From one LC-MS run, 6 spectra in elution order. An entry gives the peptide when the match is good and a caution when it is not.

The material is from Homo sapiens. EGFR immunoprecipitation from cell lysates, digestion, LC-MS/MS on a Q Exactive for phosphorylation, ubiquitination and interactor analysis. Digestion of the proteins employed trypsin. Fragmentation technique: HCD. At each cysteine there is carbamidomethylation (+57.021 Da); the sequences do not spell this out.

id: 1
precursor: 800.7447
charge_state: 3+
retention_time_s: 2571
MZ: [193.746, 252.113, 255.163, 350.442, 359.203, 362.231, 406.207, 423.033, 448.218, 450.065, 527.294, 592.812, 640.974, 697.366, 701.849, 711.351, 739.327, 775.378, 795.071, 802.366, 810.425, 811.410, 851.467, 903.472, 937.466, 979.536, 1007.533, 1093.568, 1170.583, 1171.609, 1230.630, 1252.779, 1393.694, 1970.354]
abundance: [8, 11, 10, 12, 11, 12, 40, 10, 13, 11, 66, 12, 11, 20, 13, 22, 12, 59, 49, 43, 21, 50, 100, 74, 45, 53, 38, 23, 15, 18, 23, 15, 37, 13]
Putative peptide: RPAGSVQ(deam)NPVYHNQPLNPAPSR
Match probability: 80%
Competing matches: RPAGSVQN(deam)PVYHNQPLNPAPSR [10%]
These differ only in where the modification sits.
Measured neutral mass: 2399.212 Da
Assigned peaks for the first candidate: 359.203 = y3 | 527.294 = y5 | 851.467 = y8 | 979.536 = y9 | 1093.568 = y10 | 1230.630 = y11 | 1393.694 = y12 | 697.366 = b7 | 811.410 = b8 | 406.207 = b8(2+) | 1007.533 = b10 | 1170.583 = b11 | 711.351 = b13(2+) | 775.378 = b14(2+) | 937.466 = b17(2+) | 795.071 = precursor-17(3+)

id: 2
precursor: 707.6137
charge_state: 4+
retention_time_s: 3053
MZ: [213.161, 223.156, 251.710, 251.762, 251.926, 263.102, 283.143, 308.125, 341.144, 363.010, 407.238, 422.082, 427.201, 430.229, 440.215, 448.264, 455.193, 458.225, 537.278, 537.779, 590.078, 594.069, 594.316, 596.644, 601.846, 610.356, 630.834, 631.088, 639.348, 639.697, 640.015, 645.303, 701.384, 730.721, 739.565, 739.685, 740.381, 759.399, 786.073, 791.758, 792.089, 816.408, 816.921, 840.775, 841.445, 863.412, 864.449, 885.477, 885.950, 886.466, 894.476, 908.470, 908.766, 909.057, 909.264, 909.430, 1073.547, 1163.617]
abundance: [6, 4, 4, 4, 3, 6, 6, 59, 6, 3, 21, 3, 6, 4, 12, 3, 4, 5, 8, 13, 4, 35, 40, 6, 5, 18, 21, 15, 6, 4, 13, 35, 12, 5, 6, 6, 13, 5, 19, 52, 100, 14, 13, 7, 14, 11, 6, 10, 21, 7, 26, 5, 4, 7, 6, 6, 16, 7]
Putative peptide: SGYFPSSSVKPCPVDGRPPISRPPSR
Match probability: 90%
Modifications: only the fixed ones
Precursor error: +0.8 ppm
Intensity explained: 51%
Measured neutral mass: 2826.426 Da
Assigned peaks: 610.356 = y11(2+) | 407.238 = y11(3+) | 894.476 = y16(2+) | 596.644 = y16(3+) | 639.348 = y17(3+) | 701.384 = y19(3+) | 759.399 = y21(3+) | 791.758 = y22(3+) | 840.775 = y23(3+) | 630.834 = y23(4+) | 308.125 = b3 | 455.193 = b4 | 601.846 = y11-17(2+) | 885.477 = y16-18(2+) | 885.950 = y16-17(2+) | 427.201 = a4 | 458.225 = int. PSSSV | 631.088 = y23(4+) 13C | 792.089 = y22(3+) 13C

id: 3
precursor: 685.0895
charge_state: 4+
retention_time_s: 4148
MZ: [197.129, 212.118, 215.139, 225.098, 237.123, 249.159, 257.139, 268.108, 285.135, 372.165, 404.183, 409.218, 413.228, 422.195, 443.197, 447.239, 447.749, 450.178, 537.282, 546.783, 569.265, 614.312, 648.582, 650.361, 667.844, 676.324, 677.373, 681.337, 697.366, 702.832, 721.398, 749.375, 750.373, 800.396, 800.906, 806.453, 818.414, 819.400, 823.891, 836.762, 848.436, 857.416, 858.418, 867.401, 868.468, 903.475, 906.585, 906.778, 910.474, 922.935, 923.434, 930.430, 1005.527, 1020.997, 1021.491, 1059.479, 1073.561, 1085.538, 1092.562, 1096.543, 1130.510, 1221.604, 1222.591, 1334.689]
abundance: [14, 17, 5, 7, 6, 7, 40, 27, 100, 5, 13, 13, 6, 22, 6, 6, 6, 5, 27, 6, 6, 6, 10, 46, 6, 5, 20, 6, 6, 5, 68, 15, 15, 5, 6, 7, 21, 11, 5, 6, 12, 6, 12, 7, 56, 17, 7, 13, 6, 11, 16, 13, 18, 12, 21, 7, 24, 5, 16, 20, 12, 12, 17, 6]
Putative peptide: FHHFKPVMDTYIESHFAGALAYR
Match probability: 99%
Modifications: none
Precursor error: +0.7 ppm
Intensity explained: 62%
Measured neutral mass: 2736.329 Da
Assigned peaks: 409.218 = y3 | 650.361 = y6 | 721.398 = y7 | 868.468 = y8 | 1005.527 = y9 | 1092.562 = y10 | 546.783 = y10(2+) | 1221.604 = y11 | 1334.689 = y12 | 667.844 = y12(2+) | 749.375 = y13(2+) | 857.416 = y15(2+) | 922.935 = y16(2+) | 1020.997 = y18(2+) | 818.414 = y21(3+) | 285.135 = b2 | 422.195 = b3 | 569.265 = b4 | 697.366 = b5 | 447.239 = b7(2+) | 404.183 = b3-18 | 1222.591 = b10-18 | 257.139 = a2 | 197.129 = int. PV | 225.098 = int. SH | 372.165 = int. SHF | 413.228 = int. HFK | 443.197 = int. PVMD | 923.434 = y16(2+) 13C | 1021.491 = y18(2+) 13C

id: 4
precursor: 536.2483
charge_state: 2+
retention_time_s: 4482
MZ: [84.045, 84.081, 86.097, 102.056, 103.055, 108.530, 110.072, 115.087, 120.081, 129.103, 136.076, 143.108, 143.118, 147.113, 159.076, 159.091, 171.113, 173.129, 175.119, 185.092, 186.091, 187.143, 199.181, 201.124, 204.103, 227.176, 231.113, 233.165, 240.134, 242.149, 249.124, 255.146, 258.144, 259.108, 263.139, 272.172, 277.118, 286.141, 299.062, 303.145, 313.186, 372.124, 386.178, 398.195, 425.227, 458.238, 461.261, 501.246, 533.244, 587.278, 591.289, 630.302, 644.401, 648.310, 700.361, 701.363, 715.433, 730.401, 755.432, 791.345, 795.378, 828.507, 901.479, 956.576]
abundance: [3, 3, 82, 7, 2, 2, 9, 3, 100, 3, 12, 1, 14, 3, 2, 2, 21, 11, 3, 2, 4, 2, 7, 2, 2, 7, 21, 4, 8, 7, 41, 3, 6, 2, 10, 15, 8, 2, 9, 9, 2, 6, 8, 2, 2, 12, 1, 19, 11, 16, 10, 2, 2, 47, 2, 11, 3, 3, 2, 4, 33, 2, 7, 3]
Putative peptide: (ac)-AYFFDNPR
Match probability: 99%
Modifications: acetylation on the N-terminus
Precursor error: -0.1 ppm
Intensity explained: 43%
Measured neutral mass: 1070.482 Da
Assigned peaks: 175.119 = y1 | 272.172 = y2 | 501.246 = y4 | 648.310 = y5 | 795.378 = y6 | 398.195 = y6(2+) | 277.118 = b2 | 255.146 = y2-17 | 630.302 = y5-18 | 259.108 = b2-18 | 249.124 = a2 | 120.081 = imm F | 136.076 = imm Y

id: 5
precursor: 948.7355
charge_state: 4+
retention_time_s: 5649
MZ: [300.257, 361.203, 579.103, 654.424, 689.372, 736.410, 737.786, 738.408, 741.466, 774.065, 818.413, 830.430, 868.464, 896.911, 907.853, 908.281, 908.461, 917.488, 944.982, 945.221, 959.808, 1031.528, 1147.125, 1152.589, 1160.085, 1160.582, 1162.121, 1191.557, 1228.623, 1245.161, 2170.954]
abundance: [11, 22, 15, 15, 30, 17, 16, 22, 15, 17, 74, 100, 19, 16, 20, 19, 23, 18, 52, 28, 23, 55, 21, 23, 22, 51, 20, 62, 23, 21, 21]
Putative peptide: ELPMRNLQEILHGAVRFSNNPALCNVESIQWR
Match probability: 60%
Competing matches: something else [40%]
Measured neutral mass: 3790.913 Da
Assigned peaks: 361.203 = y2 | 689.372 = y5 | 818.413 = y6 | 917.488 = y7 | 1031.528 = y8 | 1191.557 = y9 | 1160.582 = b20(2+) | 774.065 = b20(3+)

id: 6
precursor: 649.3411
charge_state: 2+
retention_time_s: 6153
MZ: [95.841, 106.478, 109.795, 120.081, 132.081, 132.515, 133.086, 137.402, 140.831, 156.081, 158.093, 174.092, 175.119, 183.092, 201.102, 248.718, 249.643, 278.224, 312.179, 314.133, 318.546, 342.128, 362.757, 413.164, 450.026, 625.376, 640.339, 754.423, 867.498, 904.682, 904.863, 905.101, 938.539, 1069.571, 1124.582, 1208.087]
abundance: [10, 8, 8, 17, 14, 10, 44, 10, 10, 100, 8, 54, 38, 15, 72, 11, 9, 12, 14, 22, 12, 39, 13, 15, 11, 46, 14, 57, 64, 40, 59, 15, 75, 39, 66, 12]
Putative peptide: (ac)-WMALESILHR
Match probability: 99%
Modifications: acetylation on the N-terminus
Precursor error: +2.1 ppm
Intensity explained: 45%
Measured neutral mass: 1296.668 Da
Assigned peaks: 175.119 = y1 | 312.179 = y2 | 625.376 = y5 | 754.423 = y6 | 867.498 = y7 | 938.539 = y8 | 1069.571 = y9 | 158.093 = y1-17 | 342.128 = b2-18 | 413.164 = b3-18 | 201.102 = a1 | 640.339 = precursor-18(2+)